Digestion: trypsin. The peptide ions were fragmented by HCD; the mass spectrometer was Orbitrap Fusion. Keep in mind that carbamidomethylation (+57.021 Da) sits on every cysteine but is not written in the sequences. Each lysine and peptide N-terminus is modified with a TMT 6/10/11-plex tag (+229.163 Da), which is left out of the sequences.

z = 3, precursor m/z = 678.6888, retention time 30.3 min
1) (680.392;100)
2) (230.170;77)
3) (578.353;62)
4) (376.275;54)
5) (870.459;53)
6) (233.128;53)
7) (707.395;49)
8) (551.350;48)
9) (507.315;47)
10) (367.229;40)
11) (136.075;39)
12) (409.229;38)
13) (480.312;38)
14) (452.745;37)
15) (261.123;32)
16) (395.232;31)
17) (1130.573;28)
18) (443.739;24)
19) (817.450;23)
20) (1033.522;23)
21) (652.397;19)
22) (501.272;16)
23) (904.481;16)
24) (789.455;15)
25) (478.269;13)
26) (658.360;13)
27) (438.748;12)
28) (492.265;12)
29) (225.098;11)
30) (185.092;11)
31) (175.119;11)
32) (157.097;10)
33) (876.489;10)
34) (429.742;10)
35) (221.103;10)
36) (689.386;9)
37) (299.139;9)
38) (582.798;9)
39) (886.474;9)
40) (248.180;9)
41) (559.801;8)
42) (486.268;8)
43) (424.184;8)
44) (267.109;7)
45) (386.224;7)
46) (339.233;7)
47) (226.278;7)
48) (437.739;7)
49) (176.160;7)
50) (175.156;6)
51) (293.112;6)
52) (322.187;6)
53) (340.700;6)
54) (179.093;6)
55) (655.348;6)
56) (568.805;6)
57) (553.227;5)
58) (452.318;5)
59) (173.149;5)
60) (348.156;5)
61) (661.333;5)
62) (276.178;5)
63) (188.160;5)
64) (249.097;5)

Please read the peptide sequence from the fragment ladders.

Precursor at m/z 678.6888 and 3+, hence neutral mass 2033.045 Da.

Series: y; read from: C-terminus; start: water plus a proton (19.018):
y1 376.275: +357.257 = K(+229.16)
y2 507.315: +131.040 = M
y3 578.353: +71.038 = A
y4 707.395: +129.042 = E
y5 870.459: +163.064 = Y
y6 1033.522: +163.063 = Y
y7 1130.573: +97.051 = P
From the last y ion to the intact peptide (MH+): 903.48 = a gap, not read here

Take a proton (1.007) as the start and read the b series from the N-terminus:
b1 367.229: +366.222 = H with the terminal +229.16
b2 480.312: +113.083 = L/I
b3 551.350: +71.038 = A
b4 680.392: +129.042 = E
b5 817.450: +137.058 = H
b6 904.481: +87.031 = S

Matched to HLAEHSPYYEAMK, 2033.045 Da calc. Caveat: nothing in these steps tells L from I.

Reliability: 99%
Ions assigned: 136.075 is immonium Y | 157.097 is internal SP-CO | 185.092 is internal SP | 225.098 is internal HS | 230.170 is tag ion | 233.128 is internal PY-CO | 249.097 is internal EH-H2O | 261.123 is internal PY | 267.109 is internal EH | 276.178 is b3 2+ | 293.112 is internal YE | 339.233 is a1 | 340.700 is b4 2+ | 348.156 is internal SPY | 367.229 is b1 | 376.275 is y1 | 409.229 is b5 2+ | 424.184 is internal PYY | 443.739 is b6-H2O 2+ | 452.318 is a2 | 452.745 is b6 2+ | 480.312 is b2 | 492.265 is b7-H2O 2+ | 501.272 is b7 2+ | 507.315 is y2 | 551.350 is b3 | 553.227 is internal PYYE | 578.353 is y3 | 582.798 is b8 2+ | 652.397 is a4 | 680.392 is b4 | 689.386 is y4-H2O | 707.395 is y4 | 789.455 is a5 | 817.450 is b5 | 870.459 is y5 | 876.489 is a6 | 886.474 is b6-H2O | 904.481 is b6 | 1033.522 is y6 | 1130.573 is y7